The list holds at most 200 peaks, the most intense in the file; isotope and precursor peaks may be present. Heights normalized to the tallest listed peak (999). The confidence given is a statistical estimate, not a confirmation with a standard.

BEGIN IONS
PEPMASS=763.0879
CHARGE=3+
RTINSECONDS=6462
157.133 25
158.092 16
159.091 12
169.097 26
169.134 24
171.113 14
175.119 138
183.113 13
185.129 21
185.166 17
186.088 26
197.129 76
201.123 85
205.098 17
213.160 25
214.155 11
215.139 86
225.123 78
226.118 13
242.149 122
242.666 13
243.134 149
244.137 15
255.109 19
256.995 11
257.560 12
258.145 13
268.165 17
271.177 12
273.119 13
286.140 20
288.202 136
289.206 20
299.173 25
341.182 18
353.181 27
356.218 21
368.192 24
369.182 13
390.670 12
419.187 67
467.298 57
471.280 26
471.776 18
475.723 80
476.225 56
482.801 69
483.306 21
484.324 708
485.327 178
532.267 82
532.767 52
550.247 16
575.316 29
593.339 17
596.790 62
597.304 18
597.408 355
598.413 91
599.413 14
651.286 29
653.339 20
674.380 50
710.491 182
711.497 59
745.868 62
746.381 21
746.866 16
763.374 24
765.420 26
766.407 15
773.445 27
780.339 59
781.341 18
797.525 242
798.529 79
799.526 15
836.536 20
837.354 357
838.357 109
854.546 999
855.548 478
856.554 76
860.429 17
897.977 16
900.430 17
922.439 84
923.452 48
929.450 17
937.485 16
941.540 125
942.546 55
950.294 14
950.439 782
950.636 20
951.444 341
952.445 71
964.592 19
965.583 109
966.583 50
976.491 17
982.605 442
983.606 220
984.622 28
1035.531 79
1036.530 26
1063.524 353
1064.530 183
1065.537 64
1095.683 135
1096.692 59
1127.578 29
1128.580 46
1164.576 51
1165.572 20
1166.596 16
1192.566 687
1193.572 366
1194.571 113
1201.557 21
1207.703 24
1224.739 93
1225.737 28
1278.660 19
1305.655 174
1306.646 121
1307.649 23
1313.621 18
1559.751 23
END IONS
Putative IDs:
* RFDMTEGLIELQGSLIPVIR, probability 0.99
Theoretical neutral mass: 2286.2406 Da
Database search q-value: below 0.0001
Protein match: Translocation and assembly module TamB C-terminal domain-containing protein (Pden_2678, A1B5H1)
Residues: 1327-1346
Taxon: Paracoccus denitrificans
Neutral mass: 2286.242 Da
Order taken from the database: R1-M4, P17-V18
Fragment assignments: y1-NH3 (158.09); int(PV-CO) (169.13); int(GL) (171.11); y1 (175.12); int(SL-H2O) (183.11); int(VI-CO) (185.17); int(QG) (186.09); int(PV) (197.13); int(SL) (201.12); int(VI) (213.16); int(LQ-CO) (214.16); int(IE-CO) (215.14); int(IE-H2O) (225.12); int(LQ) (242.15); y4++ (242.67); int(IE) (243.13); int(IE) iso1 (244.14); int(QGS-H2O) (255.11); int(GSL) (258.15); y2-NH3 (271.18); int(QGS) (273.12); y2 (288.20); y2 iso1 (289.21); int(LQG) (299.17); int(LIE) (356.22); b6++ (390.67); y4-NH3 (467.30); b8++ (475.72); b8++ iso1 (476.23); y9-H2O++ (482.80); y9-H2O++ iso1 (483.31); y4 (484.32); y4 iso1 (485.33); b9++ (532.27); b9++ iso1 (532.77); b4 (550.25); b10++ (596.79); y5 (597.41); y5 iso1 (598.41); y5 iso2 (599.41); b5 (651.29); y6 (710.49); y6 iso1 (711.50); b13++ (745.87); b6 (780.34); b6 iso1 (781.34); y7 (797.53); y7 iso1 (798.53); y7 iso2 (799.53); y8-H2O (836.54); b7 (837.35); b7 iso1 (838.36); y8 (854.55); y8 iso1 (855.55); y8 iso2 (856.55); a8 (922.44); b8 (950.44); b8 iso1 (951.44); b8 iso2 (952.45); y9-H2O (964.59); y9-NH3 (965.58); y9-NH3 iso1 (966.58); y9 (982.61); y9 iso1 (983.61); a9 (1035.53); a9 iso1 (1036.53); b9 (1063.52); b9 iso1 (1064.53); b9 iso2 (1065.54); y10 (1095.68); y10 iso1 (1096.69); a10 (1164.58); a10 iso1 (1165.57); b10 (1192.57); b10 iso1 (1193.57); b10 iso2 (1194.57); y11-NH3 (1207.70); y11 (1224.74); y11 iso1 (1225.74); b11 (1305.66); b14-H2O (1559.75)

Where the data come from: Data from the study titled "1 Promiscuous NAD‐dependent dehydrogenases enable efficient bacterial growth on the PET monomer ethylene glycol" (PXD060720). This sample is of Paracoccus denitrificans SD1 origin. Recorded for this sample: material: cells. Digest: trypsin. Spectra from Orbitrap Exploris 480, fragmentation method HCD.